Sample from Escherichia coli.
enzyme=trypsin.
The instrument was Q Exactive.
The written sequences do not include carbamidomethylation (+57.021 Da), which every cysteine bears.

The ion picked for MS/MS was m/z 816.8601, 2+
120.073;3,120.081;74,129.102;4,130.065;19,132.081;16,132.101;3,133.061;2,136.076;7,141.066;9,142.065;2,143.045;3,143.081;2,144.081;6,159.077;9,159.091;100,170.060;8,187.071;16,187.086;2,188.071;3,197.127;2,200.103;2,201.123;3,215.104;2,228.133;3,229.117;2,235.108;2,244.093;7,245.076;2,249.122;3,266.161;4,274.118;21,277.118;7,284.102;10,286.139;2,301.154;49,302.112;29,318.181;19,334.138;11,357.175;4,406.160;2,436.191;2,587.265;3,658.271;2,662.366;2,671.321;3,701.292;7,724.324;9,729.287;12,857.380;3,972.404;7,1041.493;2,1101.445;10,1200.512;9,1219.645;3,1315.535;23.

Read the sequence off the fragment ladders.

Precursor m/z 816.8601, charge 2+, neutral mass 1631.706 Da.

Reading the y ions from the C-terminus, with water plus a proton (19.018) as the start:
y1 132.101: +113.083 = L/I
y2 318.181: +186.080 = W
y? 1041.493: +723.312 = an open gap
What is left from the last y ion to MH+: 591.22 = an open gap

For the b series, read from the N-terminus and start from a proton (1.007):
b? 187.071: +186.064 = a gap consistent with W, or A + D, or E + G
b? 334.138: +147.067 = F
b? 729.287: +395.149 = an open gap
b? 857.380: +128.093 = K
b? 972.404: +115.024 = D
b? 1101.445: +129.041 = E
b? 1200.512: +99.067 = V
b? 1315.535: +115.023 = D
From the last b ion to the whole peptide (MH+ - H2O): 299.17 = a gap consistent with L/I + W

Across the two ladders, b 334.138 to the complement of y 1041.493: 258.09 = a mass that would fit E + E
Across the two ladders, b 729.287 to the complement of y 1041.493: 137.06 = H

Result: [186.064]F[258.09]HKDEVDWL, incomplete where a mass is shown. L stands for leucine or isoleucine, which have the same mass.

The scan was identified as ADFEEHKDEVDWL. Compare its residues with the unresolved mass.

The gap of 186.064 is AD, calculated 186.064.
The gap of 258.09 is EE, calculated 258.085.
The peptide's calculated mass is 1631.710 Da.

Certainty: near certain, 99%
Peaks accounted for:
- 159.091: immonium W
- 120.081: immonium F
- 302.112: DW internal
- 1315.535: b11
- 274.118: DW-CO internal
- 318.181: y2
- 187.071: b2
- 729.287: b6
- 334.138: b3
- 1101.445: b9
- 1200.512: b10
- 159.077: a2
- 972.404: b8
- 277.118: FE internal
- 266.161: HK internal
- 132.101: y1
- 249.122: FE-CO internal
- 857.380: b7
- 201.123: EV-CO internal
- 245.076: DE internal
- 1041.493: y8
- 406.160: FEE internal
- 658.271: b11²⁺
- 229.117: EV internal
- 215.104: VD internal